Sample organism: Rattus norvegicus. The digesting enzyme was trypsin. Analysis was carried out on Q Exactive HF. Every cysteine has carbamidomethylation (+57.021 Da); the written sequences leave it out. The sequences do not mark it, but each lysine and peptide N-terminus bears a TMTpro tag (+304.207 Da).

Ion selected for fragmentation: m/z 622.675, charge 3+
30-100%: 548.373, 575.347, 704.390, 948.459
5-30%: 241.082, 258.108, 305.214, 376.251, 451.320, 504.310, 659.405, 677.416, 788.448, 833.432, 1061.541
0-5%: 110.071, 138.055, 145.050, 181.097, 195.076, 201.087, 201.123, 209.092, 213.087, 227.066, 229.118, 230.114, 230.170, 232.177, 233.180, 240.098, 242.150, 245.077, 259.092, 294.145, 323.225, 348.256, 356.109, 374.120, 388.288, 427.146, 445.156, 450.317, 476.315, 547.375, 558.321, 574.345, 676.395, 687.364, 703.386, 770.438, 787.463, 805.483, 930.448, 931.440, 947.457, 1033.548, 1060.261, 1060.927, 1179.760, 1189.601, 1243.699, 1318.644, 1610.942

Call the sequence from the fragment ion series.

The precursor m/z of 622.675 at charge 3+ translates to a neutral mass of 1865.003 Da.

y series (read from the C-terminus; start 19.018, water plus a proton):
y1 451.320: +432.302 = K(+304.21)
y2 548.373: +97.053 = P
y3 677.416: +129.043 = E
Gap from the last y ion to MH+: 1188.59 = a stretch of undetermined residues

b ions read from the N-terminal end; the starting point is a proton (1.007):
b1 376.251: +375.244 = A with the terminal +304.21
b2 504.310: +128.059 = Q
b3 575.347: +71.037 = A
b4 704.390: +129.043 = E
b5 833.432: +129.042 = E
b6 948.459: +115.027 = D
b7 1061.541: +113.082 = L/I
b8 1189.601: +128.060 = Q
b9 1318.644: +129.043 = E
Difference between MH+ less water and the last b ion: 529.36 = a gap, perhaps K(+304.21) + P

The match is AQAEEDLQEPK (calculated mass 1865.003 Da). The ladders do not distinguish L from I.

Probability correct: 99%
Peak annotations: [(201.087, "AE internal"), (201.123, "DL-CO internal"), (227.066, "ED-H2O internal"), (229.118, "DL internal"), (230.114, "QE-CO internal"), (240.098, "QE-H2O internal"), (241.082, "EE-H2O internal"), (242.150, "LQ internal"), (245.077, "ED internal"), (258.108, "QE internal"), (259.092, "EE internal"), (305.214, "intact tag"), (348.256, "a_1"), (356.109, "EED-H2O internal"), (374.120, "EED internal"), (376.251, "b_1"), (445.156, "AEED internal"), (451.320, "y_1"), (476.315, "a_2"), (504.310, "b_2"), (548.373, "y_2"), (558.321, "b_3-NH3"), (575.347, "b_3"), (659.405, "y_3-H2O"), (676.395, "a_4"), (677.416, "y_3"), (687.364, "b_4-NH3"), (704.390, "b_4"), (787.463, "y_4-H2O"), (788.448, "y_4-NH3"), (833.432, "b_5"), (930.448, "b_6-H2O"), (931.440, "b_6-NH3"), (948.459, "b_6"), (1033.548, "a_7"), (1061.541, "b_7"), (1189.601, "b_8"), (1318.644, "b_9")]